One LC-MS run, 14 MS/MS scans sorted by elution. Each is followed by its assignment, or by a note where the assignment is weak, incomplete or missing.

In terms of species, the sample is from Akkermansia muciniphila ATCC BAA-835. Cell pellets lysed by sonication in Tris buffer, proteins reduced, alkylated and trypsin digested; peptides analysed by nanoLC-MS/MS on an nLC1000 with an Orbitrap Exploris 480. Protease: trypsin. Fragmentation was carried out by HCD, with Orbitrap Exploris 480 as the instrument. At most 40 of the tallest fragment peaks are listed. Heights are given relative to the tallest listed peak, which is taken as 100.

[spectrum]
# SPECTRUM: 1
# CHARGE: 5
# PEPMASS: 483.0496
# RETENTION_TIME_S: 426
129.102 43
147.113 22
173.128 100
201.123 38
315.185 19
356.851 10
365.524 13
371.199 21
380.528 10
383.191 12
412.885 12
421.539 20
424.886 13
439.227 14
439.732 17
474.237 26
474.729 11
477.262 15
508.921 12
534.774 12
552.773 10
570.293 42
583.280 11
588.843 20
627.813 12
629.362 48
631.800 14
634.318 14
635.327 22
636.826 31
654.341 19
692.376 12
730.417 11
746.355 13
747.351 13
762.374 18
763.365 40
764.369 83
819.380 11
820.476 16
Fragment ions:
ion	m/z
y1	147.113
y5	629.362
y5 2+	315.185
y6	730.417
y10 2+	552.773
y12 2+	636.826
y12 3+	424.886
y18 3+	634.318
b8 2+	477.262
b9 2+	534.774
b9 3+	356.851
b10 2+	570.293
b10 3+	380.528
b11 3+	412.885
b12 2+	654.341
b14 2+	762.374
y1-H2O	129.102
y12-H2O 2+	627.813
Putative peptide: RKPEEKGQDAPATDSATPEKQK 0.90

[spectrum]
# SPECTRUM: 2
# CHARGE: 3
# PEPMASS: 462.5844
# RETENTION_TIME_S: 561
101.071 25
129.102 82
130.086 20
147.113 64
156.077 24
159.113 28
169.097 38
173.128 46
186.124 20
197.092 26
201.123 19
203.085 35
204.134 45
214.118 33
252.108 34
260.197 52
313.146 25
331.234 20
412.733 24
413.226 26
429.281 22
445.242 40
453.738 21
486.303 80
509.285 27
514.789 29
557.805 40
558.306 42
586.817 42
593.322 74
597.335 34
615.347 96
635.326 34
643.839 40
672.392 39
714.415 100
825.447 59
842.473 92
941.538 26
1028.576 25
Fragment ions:
ion	m/z
y1	147.113
y2	204.134
y4	429.281
y5	486.303
y6	615.347
y7	714.415
y8	842.473
y9	941.538
y10	1028.576
y10 2+	514.789
y11 2+	558.306
y12 2+	586.817
y13 2+	643.839
b2	214.118
y1-H2O	129.102
y1-NH3	130.086
y6-H2O	597.335
y8-NH3	825.447
y8-H2O 2+	412.733
y8-NH3 2+	413.226
y13-NH3 2+	635.326
b2-NH3	197.092
a2	186.124
immonium Q	101.071
Putative peptide: VNGSSVQVEGPKGK 0.99

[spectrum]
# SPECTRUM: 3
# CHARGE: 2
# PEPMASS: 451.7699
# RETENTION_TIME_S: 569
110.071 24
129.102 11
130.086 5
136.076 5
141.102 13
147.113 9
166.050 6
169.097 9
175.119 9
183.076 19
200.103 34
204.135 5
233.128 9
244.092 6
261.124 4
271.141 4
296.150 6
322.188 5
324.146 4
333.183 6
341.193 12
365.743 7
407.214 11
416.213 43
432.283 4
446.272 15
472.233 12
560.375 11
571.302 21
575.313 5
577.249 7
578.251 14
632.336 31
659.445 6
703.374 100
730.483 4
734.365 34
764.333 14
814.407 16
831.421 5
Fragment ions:
ion	m/z
y1	147.113
y4	432.283
y5	560.375
y6	659.445
y7	730.483
y7 2+	365.743
b3	244.092
y1-H2O	129.102
y1-NH3	130.086
Putative peptide: GDAVKVSVK 0.90

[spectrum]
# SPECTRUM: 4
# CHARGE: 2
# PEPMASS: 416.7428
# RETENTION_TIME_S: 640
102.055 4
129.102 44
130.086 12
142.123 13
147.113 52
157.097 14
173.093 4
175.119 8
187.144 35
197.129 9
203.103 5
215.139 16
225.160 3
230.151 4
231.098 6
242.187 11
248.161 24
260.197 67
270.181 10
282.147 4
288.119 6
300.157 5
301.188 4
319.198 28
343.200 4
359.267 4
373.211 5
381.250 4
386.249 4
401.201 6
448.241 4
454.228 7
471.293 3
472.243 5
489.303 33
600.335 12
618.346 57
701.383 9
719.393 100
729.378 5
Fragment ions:
ion	m/z
y1	147.113
y2	248.161
y3	319.198
y5	489.303
y6	618.346
y7	719.393
b2	215.139
b4	401.201
y1-H2O	129.102
y1-NH3	130.086
y2-H2O	230.151
y3-H2O	301.188
y5-H2O	471.293
y6-H2O	600.335
y7-H2O	701.383
b2-H2O	197.129
a2	187.144
a4	373.211
int(AT)	173.093
int(TE-CO)	203.103
int(TE)	231.098
int(EGI-H2O)	282.147
int(TEG)	288.119
int(EGI)	300.157
int(GIAT)	343.200
immonium E	102.055
Putative peptide: ITEGIATK 0.99

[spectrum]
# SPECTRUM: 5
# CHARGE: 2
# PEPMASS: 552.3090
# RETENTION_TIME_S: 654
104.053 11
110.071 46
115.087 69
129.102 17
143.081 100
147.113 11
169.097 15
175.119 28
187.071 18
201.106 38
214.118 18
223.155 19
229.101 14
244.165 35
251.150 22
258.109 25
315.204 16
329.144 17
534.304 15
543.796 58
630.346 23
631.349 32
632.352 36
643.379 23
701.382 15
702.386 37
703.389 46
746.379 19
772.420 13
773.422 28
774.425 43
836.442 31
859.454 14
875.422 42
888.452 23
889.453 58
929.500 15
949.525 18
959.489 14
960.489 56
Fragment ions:
ion	m/z
y1	175.119
y4	534.304
b2	251.150
b7	929.500
y6-NH3	836.442
y7-NH3	949.525
a2	223.155
p-NH3 2+	543.796
immonium H	110.071
Putative peptide: HLYRPVYR 0.90
Likely interfering peptide: AAADAASVEAPK (2+), giving b2 143.081, y1 147.113, b3 214.118, y2 244.165, y3 315.204, b4 329.144, y6 630.346, y7 701.382, y8 772.420

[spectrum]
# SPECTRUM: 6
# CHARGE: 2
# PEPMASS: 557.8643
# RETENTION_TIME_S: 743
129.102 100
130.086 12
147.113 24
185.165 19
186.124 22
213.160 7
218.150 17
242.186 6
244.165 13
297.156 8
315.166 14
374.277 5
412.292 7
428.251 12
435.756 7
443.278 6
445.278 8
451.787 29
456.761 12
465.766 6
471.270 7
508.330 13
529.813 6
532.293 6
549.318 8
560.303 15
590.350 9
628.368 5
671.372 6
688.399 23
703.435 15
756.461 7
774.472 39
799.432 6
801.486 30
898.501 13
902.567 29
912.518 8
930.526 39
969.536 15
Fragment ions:
ion	m/z
y1	147.113
y3	374.277
y5	590.350
y6	703.435
y7	774.472
y8	902.567
y8 2+	451.787
y9 2+	508.330
b2	213.160
b4	412.292
y1-H2O	129.102
y1-NH3	130.086
y7-H2O	756.461
y8-NH3 2+	443.278
a2	185.165
Putative peptide: VLKALTDKVK 0.99

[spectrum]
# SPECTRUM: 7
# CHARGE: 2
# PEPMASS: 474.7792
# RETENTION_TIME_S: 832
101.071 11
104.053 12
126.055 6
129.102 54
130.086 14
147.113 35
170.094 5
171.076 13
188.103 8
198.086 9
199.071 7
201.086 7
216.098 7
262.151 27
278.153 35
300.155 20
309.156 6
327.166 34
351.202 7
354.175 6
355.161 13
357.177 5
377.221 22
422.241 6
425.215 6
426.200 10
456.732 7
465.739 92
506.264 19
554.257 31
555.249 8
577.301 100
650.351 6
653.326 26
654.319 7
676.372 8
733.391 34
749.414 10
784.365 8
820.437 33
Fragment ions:
ion	m/z
y1	147.113
y3	351.202
y4	422.241
y6	650.351
y7	749.414
y1-H2O	129.102
y1-NH3	130.086
Putative peptide: KAVEVAFGK 0.90

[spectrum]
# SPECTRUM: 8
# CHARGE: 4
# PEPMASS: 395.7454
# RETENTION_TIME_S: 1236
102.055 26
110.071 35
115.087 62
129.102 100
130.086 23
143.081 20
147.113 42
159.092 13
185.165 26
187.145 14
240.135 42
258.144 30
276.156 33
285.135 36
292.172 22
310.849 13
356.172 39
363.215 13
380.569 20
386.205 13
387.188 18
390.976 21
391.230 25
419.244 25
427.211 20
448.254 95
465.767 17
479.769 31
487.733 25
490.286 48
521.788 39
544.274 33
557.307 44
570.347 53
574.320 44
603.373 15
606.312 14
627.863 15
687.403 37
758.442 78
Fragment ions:
ion	m/z
y1	147.113
y10 2+	570.347
y10 3+	380.569
y11 2+	627.863
y1-H2O	129.102
y1-NH3	130.086
y2-NH3	258.144
a2	185.165
immonium E	102.055
Putative peptide: IVLDPALRGKELQK 0.60; alternatively other 0.40
Likely interfering peptide: AAFHALGLQEK (3+), giving b2 143.081, y2 276.156, b4 427.211, y5 574.320, y6 687.403, y7 758.442

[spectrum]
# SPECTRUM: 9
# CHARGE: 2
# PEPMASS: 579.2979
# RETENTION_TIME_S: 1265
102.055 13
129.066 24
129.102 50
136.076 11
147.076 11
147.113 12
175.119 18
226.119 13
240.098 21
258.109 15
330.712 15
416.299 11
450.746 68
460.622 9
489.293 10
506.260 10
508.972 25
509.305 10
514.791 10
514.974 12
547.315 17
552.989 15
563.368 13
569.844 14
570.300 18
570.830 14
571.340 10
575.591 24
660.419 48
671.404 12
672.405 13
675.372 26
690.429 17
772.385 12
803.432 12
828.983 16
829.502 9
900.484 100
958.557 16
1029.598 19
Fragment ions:
ion	m/z
y1	147.113
y3	489.293
y4	675.372
y5	803.432
y6	900.484
y6 2+	450.746
b2	258.109
y1-H2O	129.102
y7-NH3 2+	506.260
b2-H2O	240.098
a1	102.055
Putative peptide: EQPQWWRK 0.99

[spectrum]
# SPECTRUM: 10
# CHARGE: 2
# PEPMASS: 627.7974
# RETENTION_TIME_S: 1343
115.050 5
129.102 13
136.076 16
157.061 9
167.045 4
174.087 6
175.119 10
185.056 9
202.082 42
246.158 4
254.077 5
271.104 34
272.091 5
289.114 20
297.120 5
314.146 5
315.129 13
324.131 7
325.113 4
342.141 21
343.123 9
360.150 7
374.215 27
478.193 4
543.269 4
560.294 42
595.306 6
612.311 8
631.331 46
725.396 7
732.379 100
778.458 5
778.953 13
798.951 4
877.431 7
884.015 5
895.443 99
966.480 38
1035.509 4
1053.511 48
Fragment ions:
ion	m/z
y1	175.119
y2	246.158
y4	374.215
y5	560.294
y6	631.331
y7	732.379
y8	895.443
y9	966.480
y10	1053.511
b2	202.082
b3	289.114
b4	360.150
y5-NH3	543.269
y8-H2O	877.431
y10-H2O	1035.509
b2-NH3	185.056
b3-H2O	271.104
b3-NH3	272.091
b4-H2O	342.141
b4-NH3	343.123
a2	174.087
immonium Y	136.076
Putative peptide: SNSAYTAWGAAR 0.99

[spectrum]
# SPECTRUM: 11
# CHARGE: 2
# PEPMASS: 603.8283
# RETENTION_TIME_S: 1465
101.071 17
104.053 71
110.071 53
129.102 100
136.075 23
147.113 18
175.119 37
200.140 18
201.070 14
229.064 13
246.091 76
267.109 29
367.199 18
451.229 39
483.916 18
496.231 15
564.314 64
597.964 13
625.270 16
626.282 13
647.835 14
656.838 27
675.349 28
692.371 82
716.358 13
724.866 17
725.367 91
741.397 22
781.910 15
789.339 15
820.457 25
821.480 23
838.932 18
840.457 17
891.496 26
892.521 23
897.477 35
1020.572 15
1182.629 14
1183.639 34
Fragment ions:
ion	m/z
y1	147.113
y3	367.199
b6	741.397
b7	840.457
b8	897.477
y1-H2O	129.102
immonium Y	136.075
Putative peptide: NRLDELVGYK 0.90
Likely interfering peptide: MNIHEYQAKQLFER (3+), giving y1 175.119, b2 246.091, y3 451.229, b4 496.231, y4 564.314, y5 692.371, y9 1182.629

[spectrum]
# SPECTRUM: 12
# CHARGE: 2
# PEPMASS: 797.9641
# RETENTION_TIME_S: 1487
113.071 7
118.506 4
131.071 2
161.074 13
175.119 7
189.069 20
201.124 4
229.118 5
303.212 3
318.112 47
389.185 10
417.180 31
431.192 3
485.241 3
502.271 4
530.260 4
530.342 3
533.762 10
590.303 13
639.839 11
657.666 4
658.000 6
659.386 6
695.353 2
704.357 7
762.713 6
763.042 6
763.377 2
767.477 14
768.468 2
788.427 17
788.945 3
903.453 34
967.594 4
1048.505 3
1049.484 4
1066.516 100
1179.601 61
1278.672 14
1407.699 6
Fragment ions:
ion	m/z
y8	767.477
y10	967.594
y2-NH3	201.124
p-H2O 2+	788.945
Putative peptide: QIADSLSIPPVKAGAK 0.60; alternatively other 0.40
Likely interfering peptide: GMEVIYDEENLKR (2+), giving y1 175.119, b2 189.069, y2 303.212, b3 318.112, b4 417.180, b5 530.260, y4 530.342, y5 659.386, y6 788.427, y7 903.453, y8 1066.516, y9 1179.601, y10 1278.672

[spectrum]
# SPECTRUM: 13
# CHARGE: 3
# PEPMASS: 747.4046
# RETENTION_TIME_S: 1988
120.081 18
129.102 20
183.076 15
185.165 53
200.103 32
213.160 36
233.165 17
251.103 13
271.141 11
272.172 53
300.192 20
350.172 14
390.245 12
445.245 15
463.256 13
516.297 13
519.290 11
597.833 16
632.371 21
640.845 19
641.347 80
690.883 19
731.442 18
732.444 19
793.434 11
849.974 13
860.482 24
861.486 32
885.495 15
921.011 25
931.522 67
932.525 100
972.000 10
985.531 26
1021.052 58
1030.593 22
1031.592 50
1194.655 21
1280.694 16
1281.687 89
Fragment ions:
ion	m/z
y15 2+	793.434
y16 2+	849.974
y17 2+	885.495
y18 2+	921.011
y19 2+	985.531
y20 2+	1021.052
b2	200.103
b3	271.141
y1-H2O	129.102
b2-NH3	183.076
Putative peptide: AQAEAALEAARAEAEGLALKEK 0.90
Likely interfering peptide: LVSYVAEVLEKSR (2+), giving b2 213.160, b3 300.192, y3 390.245, b4 463.256, y4 519.290, y5 632.371, y6 731.442, y7 860.482, y8 931.522, y9 1030.593, y11 1280.694

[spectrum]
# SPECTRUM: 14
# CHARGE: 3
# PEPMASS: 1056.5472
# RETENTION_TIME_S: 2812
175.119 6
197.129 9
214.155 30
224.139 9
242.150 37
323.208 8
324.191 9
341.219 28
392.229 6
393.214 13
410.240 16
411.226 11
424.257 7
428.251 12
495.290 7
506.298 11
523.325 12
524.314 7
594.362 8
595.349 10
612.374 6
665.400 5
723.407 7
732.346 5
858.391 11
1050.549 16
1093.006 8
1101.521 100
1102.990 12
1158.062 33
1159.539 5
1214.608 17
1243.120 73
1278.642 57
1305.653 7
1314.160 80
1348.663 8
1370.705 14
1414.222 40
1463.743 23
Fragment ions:
ion	m/z
y1	175.119
y12	1348.663
y13 2+	732.346
y15 2+	858.391
y19 2+	1101.521
y20 2+	1158.062
y21 2+	1214.608
y22 2+	1243.120
y23 2+	1278.642
y24 2+	1314.160
y25 2+	1370.705
y26 2+	1414.222
y27 2+	1463.743
b2	242.150
b3	341.219
b4	428.251
b6	612.374
y19-NH3 2+	1093.006
y24-NH3 2+	1305.653
b2-H2O	224.139
b3-H2O	323.208
b3-NH3	324.191
b4-H2O	410.240
b4-NH3	411.226
b5-H2O	523.325
b5-NH3	524.314
b6-H2O	594.362
b6-NH3	595.349
b7-H2O	665.400
b8-NH3	723.407
a2	214.155
p-H2O 3+	1050.549
Putative peptide: QLVSIAAGLIPFLEHDDANRALMGSNMQR 0.90